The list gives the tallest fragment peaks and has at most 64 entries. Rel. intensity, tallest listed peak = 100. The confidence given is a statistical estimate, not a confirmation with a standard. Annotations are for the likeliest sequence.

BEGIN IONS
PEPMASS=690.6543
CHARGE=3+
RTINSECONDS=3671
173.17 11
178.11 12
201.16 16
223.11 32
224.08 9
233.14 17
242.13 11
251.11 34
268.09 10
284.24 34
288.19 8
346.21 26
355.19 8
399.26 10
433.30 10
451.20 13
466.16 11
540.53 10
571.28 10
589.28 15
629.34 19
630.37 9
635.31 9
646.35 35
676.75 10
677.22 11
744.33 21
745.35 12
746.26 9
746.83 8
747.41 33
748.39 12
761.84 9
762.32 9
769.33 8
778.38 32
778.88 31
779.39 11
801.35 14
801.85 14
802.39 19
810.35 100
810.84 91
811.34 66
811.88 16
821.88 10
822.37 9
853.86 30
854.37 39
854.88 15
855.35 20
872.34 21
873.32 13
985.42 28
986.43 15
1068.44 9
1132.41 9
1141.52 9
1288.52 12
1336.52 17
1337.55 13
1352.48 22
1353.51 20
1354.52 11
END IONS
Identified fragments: a2 (223.11); b2-H2O (233.14); b2 (251.11); y2 (284.24); b3-H2O (346.21); y3 (399.26); b4 (451.20); y5 (629.34); y5 isotope (630.37); y11++ (676.75); y6 (744.33); y6 isotope (745.35); a8 (747.41); y13++ (761.84); y14++ (810.35); y15++ (854.37); y7 (872.34); y7 isotope (873.32); y8 (985.42); y8 isotope (986.43); y9 (1132.41); y11 (1352.48); y11 isotope (1353.51)
Peptide candidates:
* YSLSPGIGYM[Oxidation]IQDTEDHK (confidence 99%)
Modified residues: oxidation on M10
Elemental formula: C90H136N22O32S
Monoisotopic mass: 2068.9412 Da
Backbone bonds with an ion: 12 of 17
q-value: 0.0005
Protein: Inactive protein-arginine deiminase type-6 (PADI6, Q6TGC4)
Protein positions: 392-409
Precursor neutral mass: 2068.941 Da

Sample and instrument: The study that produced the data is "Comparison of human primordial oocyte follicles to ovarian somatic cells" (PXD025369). The sample was taken from Homo sapiens. Experimental condition: clinical group: ovarian surgery patients. Proteolytic enzyme: trypsin. Fragmentation: HCD; instrument: Orbitrap Eclipse. Fragment tolerance: 0.5 m/z.